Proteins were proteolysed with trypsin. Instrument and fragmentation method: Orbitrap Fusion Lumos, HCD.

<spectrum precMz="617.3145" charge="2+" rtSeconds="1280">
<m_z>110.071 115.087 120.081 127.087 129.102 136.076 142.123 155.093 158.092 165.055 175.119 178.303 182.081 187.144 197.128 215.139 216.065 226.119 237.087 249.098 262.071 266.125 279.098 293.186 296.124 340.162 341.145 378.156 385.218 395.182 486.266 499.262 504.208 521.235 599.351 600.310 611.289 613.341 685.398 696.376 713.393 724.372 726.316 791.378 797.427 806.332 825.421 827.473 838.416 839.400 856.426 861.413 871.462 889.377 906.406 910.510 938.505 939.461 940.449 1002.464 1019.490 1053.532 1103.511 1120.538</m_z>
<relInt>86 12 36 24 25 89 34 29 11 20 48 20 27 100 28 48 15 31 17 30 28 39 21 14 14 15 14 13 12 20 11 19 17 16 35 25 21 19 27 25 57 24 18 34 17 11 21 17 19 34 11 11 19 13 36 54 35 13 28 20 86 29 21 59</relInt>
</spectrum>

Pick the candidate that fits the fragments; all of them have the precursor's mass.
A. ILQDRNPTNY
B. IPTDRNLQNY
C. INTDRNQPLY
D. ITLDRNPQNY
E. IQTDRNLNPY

It's D: ITLDRNPQNY.

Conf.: 0.99
Identified fragments: 136.076: immonium Y; 182.081: y1; 187.144: a2; 197.128: b2-H2O; 215.139: b2; 226.119: int PQ; 279.098: y2-NH3; 296.124: y2; 340.162: int NPQ; 385.218: int LDR; 486.266: int TLDR; 499.262: int LDRN; 504.208: y4-NH3; 521.235: y4; 599.351: b5; 685.398: a6; 713.393: b6; 791.378: y6; 889.377: y7-NH3; 906.406: y7; 910.510: a8; 938.505: b8; 1002.464: y8-NH3; 1019.490: y8; 1103.511: y9-NH3; 1120.538: y9